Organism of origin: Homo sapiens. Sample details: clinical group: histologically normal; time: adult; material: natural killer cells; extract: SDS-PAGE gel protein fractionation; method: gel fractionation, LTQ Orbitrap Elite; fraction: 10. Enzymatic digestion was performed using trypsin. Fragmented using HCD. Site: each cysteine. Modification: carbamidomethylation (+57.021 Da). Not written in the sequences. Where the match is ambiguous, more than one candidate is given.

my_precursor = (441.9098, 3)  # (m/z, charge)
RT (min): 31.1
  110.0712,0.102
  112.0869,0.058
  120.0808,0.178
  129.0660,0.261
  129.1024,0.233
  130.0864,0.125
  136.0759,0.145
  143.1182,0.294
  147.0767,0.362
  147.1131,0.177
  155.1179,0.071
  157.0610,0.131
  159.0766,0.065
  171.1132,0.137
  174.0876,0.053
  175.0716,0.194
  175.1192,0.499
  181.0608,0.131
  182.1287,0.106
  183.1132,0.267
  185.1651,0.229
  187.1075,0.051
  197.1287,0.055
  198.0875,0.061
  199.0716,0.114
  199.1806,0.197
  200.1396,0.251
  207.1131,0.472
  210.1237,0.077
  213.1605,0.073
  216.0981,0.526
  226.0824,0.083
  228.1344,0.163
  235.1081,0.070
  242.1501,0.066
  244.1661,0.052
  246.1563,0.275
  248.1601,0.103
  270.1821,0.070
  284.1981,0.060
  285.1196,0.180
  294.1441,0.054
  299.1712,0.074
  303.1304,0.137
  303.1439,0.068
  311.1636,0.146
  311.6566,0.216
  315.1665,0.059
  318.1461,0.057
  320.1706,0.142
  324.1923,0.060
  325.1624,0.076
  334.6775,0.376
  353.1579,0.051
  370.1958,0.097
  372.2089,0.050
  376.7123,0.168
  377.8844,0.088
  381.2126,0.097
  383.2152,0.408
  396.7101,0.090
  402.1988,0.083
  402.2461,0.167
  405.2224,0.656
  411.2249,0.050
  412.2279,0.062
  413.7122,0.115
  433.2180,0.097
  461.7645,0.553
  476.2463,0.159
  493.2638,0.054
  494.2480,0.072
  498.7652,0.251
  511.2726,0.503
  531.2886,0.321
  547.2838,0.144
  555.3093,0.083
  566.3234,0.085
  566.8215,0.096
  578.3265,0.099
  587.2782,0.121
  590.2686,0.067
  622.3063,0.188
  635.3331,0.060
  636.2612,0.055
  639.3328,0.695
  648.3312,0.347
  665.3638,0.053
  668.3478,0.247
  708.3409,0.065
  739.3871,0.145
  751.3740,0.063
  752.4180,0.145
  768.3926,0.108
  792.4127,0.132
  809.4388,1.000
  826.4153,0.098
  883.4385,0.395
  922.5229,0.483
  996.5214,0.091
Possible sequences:
1) SSQVLGLQQHAR (99%)
PTMs: none
Elemental formula: C55H94N20O18
Cleavages seen: 10 of 11
Residues whose order the peaks leave open: none
Peak assignments: 809.4388: y7 | 639.3328: y5 | 405.2224: y7^2 | 461.7645: y8^2 | 216.0981: internal-SQ | 511.2726: y4 | 175.1192: y1 | 922.5229: y8 | 383.2152: y3 | 147.0767: a2 | 143.1182: internal-LG-CO | 246.1563: y2 | 200.1396: internal-QV-CO | 185.1651: internal-VL-CO | 311.6566: y5-NH3^2 | 175.0716: b2 | 622.3063: y5-NH3 | 285.1196: b3-H2O | 376.7123: y6^2 | 228.1344: internal-QV | 752.4180: y6 | 320.1706: y5^2 | 171.1132: internal-LG | 303.1304: b3 | 792.4127: y7-NH3 | 157.0610: b2-H2O | 110.0712: immonium H | 566.8215: y10-NH3^2 | 396.7101: y7-NH3^2 | 402.1988: b4 | 299.1712: internal-GLQ | 213.1605: internal-VL | 494.2480: y4-NH3 | 270.1821: internal-VLG | 242.1501: internal-LQ | 198.0875: internal-SQ-H2O | 284.1981: internal-LGL | 315.1665: internal-SQV | 112.0869: immonium R-NH3 | 493.2638: y4-H2O